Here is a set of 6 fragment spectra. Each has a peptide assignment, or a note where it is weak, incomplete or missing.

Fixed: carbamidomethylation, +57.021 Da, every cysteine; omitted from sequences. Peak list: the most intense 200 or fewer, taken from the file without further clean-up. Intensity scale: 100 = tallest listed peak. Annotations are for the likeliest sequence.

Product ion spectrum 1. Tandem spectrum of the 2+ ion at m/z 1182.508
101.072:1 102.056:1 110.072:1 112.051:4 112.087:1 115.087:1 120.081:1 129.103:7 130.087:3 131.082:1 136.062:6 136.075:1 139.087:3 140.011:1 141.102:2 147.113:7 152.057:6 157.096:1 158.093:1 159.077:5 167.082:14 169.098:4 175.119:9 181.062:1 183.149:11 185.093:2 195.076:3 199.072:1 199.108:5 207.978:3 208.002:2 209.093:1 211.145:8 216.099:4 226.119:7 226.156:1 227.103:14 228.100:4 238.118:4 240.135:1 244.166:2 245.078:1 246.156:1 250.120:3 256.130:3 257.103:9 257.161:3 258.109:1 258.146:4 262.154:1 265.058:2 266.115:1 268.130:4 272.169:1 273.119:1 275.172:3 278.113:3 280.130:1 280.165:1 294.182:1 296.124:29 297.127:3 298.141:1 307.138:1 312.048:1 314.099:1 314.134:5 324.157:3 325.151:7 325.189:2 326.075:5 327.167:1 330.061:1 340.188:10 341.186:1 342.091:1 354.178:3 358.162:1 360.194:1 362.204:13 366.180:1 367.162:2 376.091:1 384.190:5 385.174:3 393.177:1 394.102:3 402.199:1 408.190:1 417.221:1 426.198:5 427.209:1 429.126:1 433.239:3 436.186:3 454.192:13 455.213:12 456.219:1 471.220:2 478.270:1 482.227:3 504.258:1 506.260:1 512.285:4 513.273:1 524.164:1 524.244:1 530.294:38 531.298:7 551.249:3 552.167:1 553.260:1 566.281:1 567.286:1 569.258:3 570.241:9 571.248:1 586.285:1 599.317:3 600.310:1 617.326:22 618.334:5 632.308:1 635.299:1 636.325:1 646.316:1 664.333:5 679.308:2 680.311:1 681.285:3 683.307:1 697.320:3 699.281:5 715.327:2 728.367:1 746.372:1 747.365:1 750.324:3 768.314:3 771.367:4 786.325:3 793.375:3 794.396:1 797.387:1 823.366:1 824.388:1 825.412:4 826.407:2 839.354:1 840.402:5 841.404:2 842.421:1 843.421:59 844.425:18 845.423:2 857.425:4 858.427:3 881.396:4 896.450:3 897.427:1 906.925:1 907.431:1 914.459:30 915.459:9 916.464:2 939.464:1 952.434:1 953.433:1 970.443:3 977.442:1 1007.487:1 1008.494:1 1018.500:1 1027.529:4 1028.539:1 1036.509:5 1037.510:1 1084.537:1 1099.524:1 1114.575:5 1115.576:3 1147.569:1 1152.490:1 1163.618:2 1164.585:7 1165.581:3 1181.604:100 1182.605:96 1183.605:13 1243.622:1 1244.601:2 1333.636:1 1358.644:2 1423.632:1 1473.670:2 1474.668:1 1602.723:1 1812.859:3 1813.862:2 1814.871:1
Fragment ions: 147.113 -> y_1; 275.172 -> y_2; 362.204 -> y_3; 433.239 -> y_4; 530.294 -> y_5; 617.326 -> y_6; 746.372 -> y_7; 843.421 -> y_8; 914.459 -> y_9; 1114.575 -> y_11; 1243.622 -> y_12; 1358.644 -> y_13; 1473.670 -> y_14; 1602.723 -> y_15; 1812.859 -> y_17; 906.925 -> y_17++; 159.077 -> b_2; 326.075 -> b_3; 552.167 -> b_5; 129.103 -> y_1-H2O; 130.087 -> y_1-NH3; 257.161 -> y_2-H2O; 258.146 -> y_2-NH3; 512.285 -> y_5-H2O; 599.317 -> y_6-H2O; 825.412 -> y_8-H2O; 896.450 -> y_9-H2O; 897.427 -> y_9-NH3; 228.100 -> b_3-H3PO4; 325.151 -> b_4-H3PO4; 454.192 -> b_5-H3PO4; 551.249 -> b_6-H3PO4; 664.333 -> b_7-H3PO4; 793.375 -> b_8-H3PO4; 1423.632 -> b_14-H3PO4; 131.082 -> a_2; 141.102 -> internal-AP-CO; 157.096 -> internal-SP-CO; 167.082 -> internal-SP-H2O; 169.098 -> internal-AP; 183.149 -> internal-PL-CO; 185.093 -> internal-SP; 199.108 -> internal-PE-CO; 209.093 -> internal-PE-H2O; 211.145 -> internal-PL; 216.099 -> internal-SQ; 227.103 -> internal-PE; 238.118 -> internal-SPA-H2O; 245.078 -> internal-ED; 256.130 -> internal-SPA; 265.058 -> internal-S[Phospho]P; 280.130 -> internal-APE-H2O; 296.124 -> internal-PES-H2O; 298.141 -> internal-APE; 314.134 -> internal-PES; 324.157 -> internal-PEP; 340.188 -> internal-EPL; 358.162 -> internal-LED; 376.091 -> internal-S[Phospho]PE-H2O; 384.190 -> internal-PASQ; 385.174 -> internal-APES; 394.102 -> internal-S[Phospho]PE; 455.213 -> internal-PLED; 482.227 -> internal-PESPA; 566.281 -> internal-PEPLE; 569.258 -> internal-PESPAS; 570.241 -> internal-PLEDD; 699.281 -> internal-PLEDDE; 101.072 -> immonium Q; 102.056 -> immonium E; 297.127 -> internal-PES-H2O isotope; 456.219 -> internal-PLED isotope; 531.298 -> y_5 isotope; 567.286 -> internal-PEPLE isotope; 571.248 -> internal-PLEDD isotope; 618.334 -> y_6 isotope; 844.425 -> y_8 isotope; 845.423 -> y_8 2nd isotope; 907.431 -> y_17++ isotope; 915.459 -> y_9 isotope; 916.464 -> y_9 2nd isotope; 1115.576 -> y_11 isotope; 1474.668 -> y_14 isotope; 1813.862 -> y_17 isotope; 1814.871 -> y_17 2nd isotope
ID: SAS[Phospho]PEPLEDDESIAPESPASQK
Certainty: 98%
Chemical formula: C95H151N24O44P
Bonds covered: 17 of 21
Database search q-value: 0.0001
Precursor neutral mass: 2363.001 Da
Stretches of unproven order: S1-A2, P4-E5, P6-L7, S12-I13

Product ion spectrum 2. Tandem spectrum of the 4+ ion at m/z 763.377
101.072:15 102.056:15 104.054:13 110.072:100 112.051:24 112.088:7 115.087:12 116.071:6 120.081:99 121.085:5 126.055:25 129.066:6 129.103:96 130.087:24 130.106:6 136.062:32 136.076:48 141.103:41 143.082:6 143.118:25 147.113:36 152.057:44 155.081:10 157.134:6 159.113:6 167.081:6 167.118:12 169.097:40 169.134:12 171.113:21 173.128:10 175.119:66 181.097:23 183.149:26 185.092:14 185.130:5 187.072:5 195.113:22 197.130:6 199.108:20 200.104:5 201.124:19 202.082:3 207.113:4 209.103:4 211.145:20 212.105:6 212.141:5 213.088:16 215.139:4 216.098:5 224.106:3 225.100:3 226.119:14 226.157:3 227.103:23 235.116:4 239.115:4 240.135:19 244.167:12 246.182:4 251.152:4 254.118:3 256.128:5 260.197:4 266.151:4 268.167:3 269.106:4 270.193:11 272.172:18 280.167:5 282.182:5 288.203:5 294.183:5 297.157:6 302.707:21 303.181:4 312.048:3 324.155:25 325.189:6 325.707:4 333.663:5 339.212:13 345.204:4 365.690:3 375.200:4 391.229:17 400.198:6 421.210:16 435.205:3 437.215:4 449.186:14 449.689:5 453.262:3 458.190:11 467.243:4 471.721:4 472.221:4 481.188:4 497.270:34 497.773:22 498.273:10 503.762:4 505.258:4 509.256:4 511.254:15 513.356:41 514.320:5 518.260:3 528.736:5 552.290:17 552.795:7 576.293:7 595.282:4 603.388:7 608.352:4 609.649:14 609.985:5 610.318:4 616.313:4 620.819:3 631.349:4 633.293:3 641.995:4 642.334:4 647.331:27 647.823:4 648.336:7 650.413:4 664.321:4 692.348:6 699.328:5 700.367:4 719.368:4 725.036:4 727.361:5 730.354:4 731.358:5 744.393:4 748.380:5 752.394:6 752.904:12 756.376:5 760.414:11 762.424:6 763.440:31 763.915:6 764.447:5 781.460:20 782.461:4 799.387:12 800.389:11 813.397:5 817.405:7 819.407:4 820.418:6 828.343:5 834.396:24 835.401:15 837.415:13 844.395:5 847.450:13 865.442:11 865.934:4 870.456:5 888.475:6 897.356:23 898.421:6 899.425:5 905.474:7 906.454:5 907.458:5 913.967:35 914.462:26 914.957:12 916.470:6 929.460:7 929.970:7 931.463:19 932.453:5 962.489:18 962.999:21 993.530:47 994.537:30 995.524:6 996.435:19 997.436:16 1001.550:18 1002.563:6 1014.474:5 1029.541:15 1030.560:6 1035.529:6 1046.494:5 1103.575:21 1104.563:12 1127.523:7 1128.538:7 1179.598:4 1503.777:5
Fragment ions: 175.119 -> y_1; 513.356 -> y_4; 650.413 -> y_5; 325.707 -> y_5++; 781.460 -> y_6; 391.229 -> y_6++; 993.530 -> y_8; 497.270 -> y_8++; 1179.598 -> y_10; 647.331 -> y_11++; 1503.777 -> y_13; 752.394 -> y_13++; 865.442 -> y_15++; 913.967 -> y_16++; 609.649 -> y_16+++; 962.489 -> y_17++; 641.995 -> y_17+++; 270.193 -> b_2; 828.343 -> b_6; 458.190 -> b_7++; 1127.523 -> b_9; 1103.575 -> y_20-NH3++; 339.212 -> b_3-H3PO4; 453.262 -> b_4-H3PO4; 616.313 -> b_5-H3PO4; 730.354 -> b_6-H3PO4; 365.690 -> b_6-H3PO4++; 817.405 -> b_7-H3PO4; 897.356 -> b_7-H2O; 449.186 -> b_7-H2O++; 916.470 -> b_8-H3PO4; 996.435 -> b_8-H2O; 1029.541 -> b_9-H3PO4; 324.155 -> internal-PPE; 325.189 -> internal-PLN; 421.210 -> internal-PPPE; 481.188 -> internal-PDMH; 511.254 -> internal-PLNAD; 518.260 -> internal-PPPEP; 631.349 -> internal-PPPEPL; 648.336 -> internal-PPEPLN; 102.056 -> immonium E; 104.054 -> immonium M; 110.072 -> immonium H; 112.088 -> immonium R-NH3; 136.076 -> immonium Y; 449.689 -> b_7-H2O++ isotope; 497.773 -> y_8++ isotope; 498.273 -> y_8++ 2nd isotope; 609.985 -> y_16+++ isotope; 610.318 -> y_16+++ 2nd isotope; 642.334 -> y_17+++ isotope; 782.461 -> y_6 isotope; 914.462 -> y_16++ isotope; 914.957 -> y_16++ 2nd isotope; 962.999 -> y_17++ isotope; 994.537 -> y_8 isotope; 997.436 -> b_8-H2O isotope
ID: RLS[Phospho]NYNSVIPPPEPLNADPDMHPLKR
Certainty: 80%
Other contenders: RLSNYNS[Phospho]VIPPPEPLNADPDMHPLKR 15%
The site of the modification is ambiguous.
Precursor neutral mass: 3049.479 Da

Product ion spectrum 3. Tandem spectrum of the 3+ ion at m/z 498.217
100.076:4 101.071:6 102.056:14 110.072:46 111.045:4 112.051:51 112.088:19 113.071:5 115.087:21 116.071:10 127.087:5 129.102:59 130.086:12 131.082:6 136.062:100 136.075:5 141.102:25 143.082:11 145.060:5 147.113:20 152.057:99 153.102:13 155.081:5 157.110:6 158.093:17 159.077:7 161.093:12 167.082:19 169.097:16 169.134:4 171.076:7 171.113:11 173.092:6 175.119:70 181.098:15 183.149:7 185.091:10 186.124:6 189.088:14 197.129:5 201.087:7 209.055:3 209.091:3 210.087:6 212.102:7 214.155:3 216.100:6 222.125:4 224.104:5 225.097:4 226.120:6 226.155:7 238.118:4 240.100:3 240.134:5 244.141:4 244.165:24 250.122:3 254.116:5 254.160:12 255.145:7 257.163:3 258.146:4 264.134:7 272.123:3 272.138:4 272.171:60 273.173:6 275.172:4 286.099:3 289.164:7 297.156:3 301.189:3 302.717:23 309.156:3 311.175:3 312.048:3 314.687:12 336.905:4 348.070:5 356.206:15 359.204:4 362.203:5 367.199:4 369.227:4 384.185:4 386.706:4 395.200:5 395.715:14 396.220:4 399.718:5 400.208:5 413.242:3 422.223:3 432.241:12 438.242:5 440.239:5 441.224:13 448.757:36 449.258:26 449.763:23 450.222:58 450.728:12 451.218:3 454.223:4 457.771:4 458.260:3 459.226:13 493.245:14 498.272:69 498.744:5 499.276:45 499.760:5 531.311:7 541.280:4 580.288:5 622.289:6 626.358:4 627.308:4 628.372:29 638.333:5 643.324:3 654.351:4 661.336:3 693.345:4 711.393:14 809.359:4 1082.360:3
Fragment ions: 147.113 -> y_1; 275.172 -> y_2; 362.203 -> y_3; 493.245 -> y_4; 622.289 -> y_5; 186.124 -> b_2; 129.102 -> y_1-H2O; 130.086 -> y_1-NH3; 257.163 -> y_2-H2O; 258.146 -> y_2-NH3; 173.092 -> y_3-NH3++; 238.118 -> y_4-H2O++; 169.097 -> b_2-NH3; 255.145 -> b_3-H2O; 101.071 -> immonium Q; 102.056 -> immonium E
ID: KGSTSTS[Phospho]AAEMSQK
Certainty: 35%
Other contenders: KGS[Phospho]TSTSAAEMSQK 20%; KGSTS[Phospho]TSAAEMSQK 15%; KGSTST[Phospho]SAAEMSQK 15%; none of these 15%
The site of the modification is ambiguous.
Precursor neutral mass: 1491.629 Da

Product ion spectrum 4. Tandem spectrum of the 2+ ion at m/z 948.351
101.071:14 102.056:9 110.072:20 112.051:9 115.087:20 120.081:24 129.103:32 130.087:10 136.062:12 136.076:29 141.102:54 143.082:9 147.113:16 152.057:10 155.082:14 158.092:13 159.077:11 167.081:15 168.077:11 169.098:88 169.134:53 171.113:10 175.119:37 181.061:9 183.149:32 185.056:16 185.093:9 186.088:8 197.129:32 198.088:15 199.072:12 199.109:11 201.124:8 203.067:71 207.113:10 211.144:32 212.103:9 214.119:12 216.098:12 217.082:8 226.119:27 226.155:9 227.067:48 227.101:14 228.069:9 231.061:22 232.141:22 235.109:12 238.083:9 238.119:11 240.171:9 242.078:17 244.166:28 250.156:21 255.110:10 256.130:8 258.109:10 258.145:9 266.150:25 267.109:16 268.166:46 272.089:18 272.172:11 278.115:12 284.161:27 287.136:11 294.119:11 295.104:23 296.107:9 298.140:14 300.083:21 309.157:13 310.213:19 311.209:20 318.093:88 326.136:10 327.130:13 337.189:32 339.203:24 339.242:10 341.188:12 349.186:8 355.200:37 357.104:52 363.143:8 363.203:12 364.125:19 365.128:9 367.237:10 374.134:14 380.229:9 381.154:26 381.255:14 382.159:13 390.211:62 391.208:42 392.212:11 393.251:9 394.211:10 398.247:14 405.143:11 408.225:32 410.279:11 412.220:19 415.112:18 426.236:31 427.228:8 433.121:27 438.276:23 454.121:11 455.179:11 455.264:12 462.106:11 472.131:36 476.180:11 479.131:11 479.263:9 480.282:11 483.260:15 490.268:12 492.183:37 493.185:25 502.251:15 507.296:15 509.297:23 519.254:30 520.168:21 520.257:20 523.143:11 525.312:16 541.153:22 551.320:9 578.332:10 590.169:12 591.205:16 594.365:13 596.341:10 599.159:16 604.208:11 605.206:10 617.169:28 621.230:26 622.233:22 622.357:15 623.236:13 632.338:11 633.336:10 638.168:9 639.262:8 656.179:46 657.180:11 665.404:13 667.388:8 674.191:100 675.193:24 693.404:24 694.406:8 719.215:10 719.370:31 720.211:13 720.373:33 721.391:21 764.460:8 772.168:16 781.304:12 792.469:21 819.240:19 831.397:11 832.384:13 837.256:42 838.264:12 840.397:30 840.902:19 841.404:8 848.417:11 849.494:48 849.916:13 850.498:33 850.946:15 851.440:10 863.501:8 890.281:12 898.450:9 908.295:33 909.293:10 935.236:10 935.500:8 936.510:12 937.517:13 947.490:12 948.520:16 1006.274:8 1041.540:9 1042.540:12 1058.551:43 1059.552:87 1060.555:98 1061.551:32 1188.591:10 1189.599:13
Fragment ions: 169.098 -> b_2; 268.166 -> b_3; 355.200 -> b_4; 426.236 -> b_5; 483.260 -> b_6; 693.404 -> b_8; 792.469 -> b_9; 863.501 -> b_10; 203.067 -> y_2-H3PO4; 318.093 -> y_3-H3PO4; 433.121 -> y_4-H3PO4; 772.168 -> y_7-H3PO4; 935.236 -> y_8-H3PO4; 1006.274 -> y_9-H3PO4; 250.156 -> b_3-H2O; 337.189 -> b_4-H2O; 408.225 -> b_5-H2O; 141.102 -> a_2; 240.171 -> a_3; 455.264 -> a_6; 665.404 -> a_8; 198.088 -> internal-SAG-H2O; 216.098 -> internal-SAG; 226.119 -> internal-AGP; 258.145 -> internal-VSA; 266.150 -> internal-PVS-H2O; 284.161 -> internal-PVS; 310.213 -> internal-PLV; 339.203 -> internal-AGPL; 367.237 -> internal-GPLV; 381.255 -> internal-PLVA; 412.220 -> internal-PVSAG; 136.076 -> immonium Y; 694.406 -> b_8 isotope
ID: APVSAGPLVAYGS[Phospho]DDDS[Phospho]D
Certainty: 98%
Chemical formula: C73H112N18O37P2
Bonds covered: 8 of 17
Precursor neutral mass: 1894.687 Da
Stretches of unproven order: A1-P2, P7-L8, Y11-D18

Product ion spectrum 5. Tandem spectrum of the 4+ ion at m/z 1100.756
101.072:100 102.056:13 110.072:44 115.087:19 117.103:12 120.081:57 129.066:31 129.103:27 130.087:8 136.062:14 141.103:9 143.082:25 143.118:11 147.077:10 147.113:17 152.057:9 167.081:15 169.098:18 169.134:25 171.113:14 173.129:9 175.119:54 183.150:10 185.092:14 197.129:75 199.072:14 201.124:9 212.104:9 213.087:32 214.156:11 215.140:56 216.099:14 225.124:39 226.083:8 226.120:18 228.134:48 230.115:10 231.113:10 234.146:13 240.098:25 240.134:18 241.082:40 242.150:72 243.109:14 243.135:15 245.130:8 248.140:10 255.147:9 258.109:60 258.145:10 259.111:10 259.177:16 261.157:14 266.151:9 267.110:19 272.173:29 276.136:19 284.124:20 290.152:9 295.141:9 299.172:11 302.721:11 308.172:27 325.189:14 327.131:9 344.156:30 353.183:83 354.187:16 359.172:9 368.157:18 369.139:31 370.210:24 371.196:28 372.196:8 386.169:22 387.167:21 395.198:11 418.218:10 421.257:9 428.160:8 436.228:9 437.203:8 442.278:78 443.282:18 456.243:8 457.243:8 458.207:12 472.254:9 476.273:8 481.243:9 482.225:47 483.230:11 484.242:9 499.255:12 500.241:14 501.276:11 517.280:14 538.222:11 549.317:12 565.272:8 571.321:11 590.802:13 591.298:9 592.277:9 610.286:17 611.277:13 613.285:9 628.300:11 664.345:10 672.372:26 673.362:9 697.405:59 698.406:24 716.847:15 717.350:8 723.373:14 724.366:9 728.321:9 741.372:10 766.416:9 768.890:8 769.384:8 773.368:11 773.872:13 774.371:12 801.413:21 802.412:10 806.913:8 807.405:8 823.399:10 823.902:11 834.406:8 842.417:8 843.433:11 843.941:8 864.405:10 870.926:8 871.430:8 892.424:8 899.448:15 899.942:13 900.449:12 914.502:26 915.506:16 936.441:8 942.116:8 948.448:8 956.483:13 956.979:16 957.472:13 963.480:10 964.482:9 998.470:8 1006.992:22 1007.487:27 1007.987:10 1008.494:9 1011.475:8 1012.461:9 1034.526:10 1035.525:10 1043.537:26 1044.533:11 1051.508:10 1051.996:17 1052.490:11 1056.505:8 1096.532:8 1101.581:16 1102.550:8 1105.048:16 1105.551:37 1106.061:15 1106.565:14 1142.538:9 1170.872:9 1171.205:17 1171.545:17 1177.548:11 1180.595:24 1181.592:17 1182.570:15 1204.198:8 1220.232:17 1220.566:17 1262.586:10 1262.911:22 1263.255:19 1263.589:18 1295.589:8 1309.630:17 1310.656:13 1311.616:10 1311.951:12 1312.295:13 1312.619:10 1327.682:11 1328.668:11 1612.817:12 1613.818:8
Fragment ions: 175.119 -> y_1; 442.278 -> y_4; 571.321 -> y_5; 672.372 -> y_6; 801.413 -> y_7; 914.502 -> y_8; 1043.537 -> y_9; 1180.595 -> y_10; 590.802 -> y_10++; 1309.630 -> y_11; 768.890 -> y_13++; 842.417 -> y_14++; 870.926 -> y_15++; 899.448 -> y_16++; 956.483 -> y_17++; 1006.992 -> y_18++; 1056.505 -> y_19++; 1105.048 -> y_20++; 864.405 -> y_23+++; 243.135 -> b_2; 371.196 -> b_3; 500.241 -> b_4; 628.300 -> b_5; 741.372 -> b_6; 998.470 -> y_18-NH3++; 225.124 -> b_2-H2O; 353.183 -> b_3-H2O; 482.225 -> b_4-H2O; 610.286 -> b_5-H2O; 611.277 -> b_5-NH3; 723.373 -> b_6-H2O; 724.366 -> b_6-NH3; 1096.532 -> b_10-H2O; 773.872 -> b_14-H2O++; 102.056 -> a_1; 215.140 -> a_2; 242.150 -> internal-GAI; 299.172 -> internal-GGAI; 368.157 -> internal-HET; 370.210 -> internal-QLQ; 386.169 -> internal-QEQ; 481.243 -> internal-IHET; 499.255 -> internal-LQEQ; 101.072 -> immonium Q; 110.072 -> immonium H; 120.081 -> immonium F; 354.187 -> b_3-H2O isotope; 372.196 -> b_3 isotope; 443.282 -> y_4 isotope; 483.230 -> b_4-H2O isotope; 591.298 -> y_10++ isotope; 774.371 -> b_14-H2O++ isotope; 802.412 -> y_7 isotope; 871.430 -> y_15++ isotope; 899.942 -> y_16++ isotope; 900.449 -> y_16++ 2nd isotope; 915.506 -> y_8 isotope; 956.979 -> y_17++ isotope; 1007.487 -> y_18++ isotope; 1007.987 -> y_18++ 2nd isotope; 1008.494 -> y_18++ 3rd isotope; 1044.533 -> y_9 isotope; 1105.551 -> y_20++ isotope; 1106.061 -> y_20++ 2nd isotope; 1106.565 -> y_20++ 3rd isotope; 1181.592 -> y_10 isotope
ID: ELQEQLQMGGAIHETSGSQS[Phospho]PVTNGGFNLEHELETEPAVR
Certainty: 50%
Other contenders: ELQEQLQMGGAIHETS[Phospho]GSQSPVTNGGFNLEHELETEPAVR 15%; ELQEQLQMGGAIHETSGS[Phospho]QSPVTNGGFNLEHELETEPAVR 15%; ELQEQLQMGGAIHET[Phospho]SGSQSPVTNGGFNLEHELETEPAVR 10%
The site of the modification is ambiguous.
Precursor neutral mass: 4398.995 Da

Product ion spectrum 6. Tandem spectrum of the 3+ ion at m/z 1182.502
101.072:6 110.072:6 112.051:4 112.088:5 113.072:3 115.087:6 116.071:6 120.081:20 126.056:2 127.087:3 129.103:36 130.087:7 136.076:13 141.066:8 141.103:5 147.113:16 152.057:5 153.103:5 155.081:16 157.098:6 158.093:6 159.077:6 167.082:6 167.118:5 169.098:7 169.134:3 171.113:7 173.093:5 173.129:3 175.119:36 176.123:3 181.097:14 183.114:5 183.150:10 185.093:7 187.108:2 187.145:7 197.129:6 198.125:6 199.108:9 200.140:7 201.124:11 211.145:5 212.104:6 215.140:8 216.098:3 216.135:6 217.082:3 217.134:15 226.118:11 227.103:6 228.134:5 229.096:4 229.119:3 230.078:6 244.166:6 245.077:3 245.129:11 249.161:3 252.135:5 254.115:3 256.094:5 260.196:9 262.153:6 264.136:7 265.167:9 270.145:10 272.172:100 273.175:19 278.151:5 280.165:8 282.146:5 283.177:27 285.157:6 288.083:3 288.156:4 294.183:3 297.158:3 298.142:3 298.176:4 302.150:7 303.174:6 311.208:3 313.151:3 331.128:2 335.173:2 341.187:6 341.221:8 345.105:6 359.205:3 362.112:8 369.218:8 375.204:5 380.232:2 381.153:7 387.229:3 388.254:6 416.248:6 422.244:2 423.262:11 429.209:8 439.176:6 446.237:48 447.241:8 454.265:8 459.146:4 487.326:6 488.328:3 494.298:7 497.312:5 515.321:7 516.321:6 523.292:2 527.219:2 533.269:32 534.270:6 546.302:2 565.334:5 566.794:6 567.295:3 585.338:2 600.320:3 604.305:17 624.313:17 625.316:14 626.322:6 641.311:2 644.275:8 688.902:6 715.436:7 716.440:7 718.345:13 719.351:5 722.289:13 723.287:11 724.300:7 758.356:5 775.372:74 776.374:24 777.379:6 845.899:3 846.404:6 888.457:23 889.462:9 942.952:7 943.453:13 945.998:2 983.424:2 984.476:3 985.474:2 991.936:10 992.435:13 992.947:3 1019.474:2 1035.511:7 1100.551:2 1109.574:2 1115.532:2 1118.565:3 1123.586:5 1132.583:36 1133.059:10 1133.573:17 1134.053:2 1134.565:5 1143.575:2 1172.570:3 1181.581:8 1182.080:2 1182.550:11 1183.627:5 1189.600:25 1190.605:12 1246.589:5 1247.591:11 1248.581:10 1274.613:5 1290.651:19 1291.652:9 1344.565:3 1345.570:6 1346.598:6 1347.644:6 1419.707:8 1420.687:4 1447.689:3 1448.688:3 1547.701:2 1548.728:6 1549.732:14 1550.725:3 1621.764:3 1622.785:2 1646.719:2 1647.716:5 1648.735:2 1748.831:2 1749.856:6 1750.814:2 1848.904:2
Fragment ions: 175.119 -> y_1; 262.153 -> y_2; 446.237 -> y_4; 533.269 -> y_5; 604.305 -> y_6; 718.345 -> y_7; 775.372 -> y_8; 888.457 -> y_9; 1035.511 -> y_10; 1132.583 -> y_11; 566.794 -> y_11++; 1189.600 -> y_12; 1290.651 -> y_13; 1419.707 -> y_14; 159.077 -> b_2; 331.128 -> b_4; 158.093 -> y_1-NH3; 245.129 -> y_2-NH3; 429.209 -> y_4-NH3; 758.356 -> y_8-NH3; 1172.570 -> y_12-NH3; 141.066 -> b_2-H2O; 256.094 -> b_3-H2O; 285.157 -> internal-LGN; 288.083 -> internal-DGD; 302.150 -> internal-GPF; 345.105 -> internal-DDN; 459.146 -> internal-NNDD; 600.320 -> internal-PFLGNA; 112.088 -> immonium R-NH3; 120.081 -> immonium F; 176.123 -> y_1 isotope; 447.241 -> y_4 isotope; 534.270 -> y_5 isotope; 567.295 -> y_11++ isotope; 719.351 -> y_7 isotope; 776.374 -> y_8 isotope; 777.379 -> y_8 2nd isotope; 889.462 -> y_9 isotope; 1190.605 -> y_12 isotope; 1291.652 -> y_13 isotope
ID: GTDGDDNDS[Phospho]LKDELNNDDLETGPFLGNASPSSR
Certainty: 85%
Other contenders: GT[Phospho]DGDDNDSLKDELNNDDLETGPFLGNASPSSR 5%
The site of the modification is ambiguous.
Chemical formula: C140H218N41O65P
Bonds covered: 15 of 32
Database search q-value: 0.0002
Precursor neutral mass: 3544.484 Da
Stretches of unproven order: G1-T2, D3-G4, D5-L19, P30-S31

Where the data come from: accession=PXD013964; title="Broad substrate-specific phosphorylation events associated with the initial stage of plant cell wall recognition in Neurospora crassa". Organism: Neurospora crassa. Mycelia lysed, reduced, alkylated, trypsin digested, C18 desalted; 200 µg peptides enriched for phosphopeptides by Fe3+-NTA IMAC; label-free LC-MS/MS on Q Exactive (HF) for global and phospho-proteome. Digested with trypsin.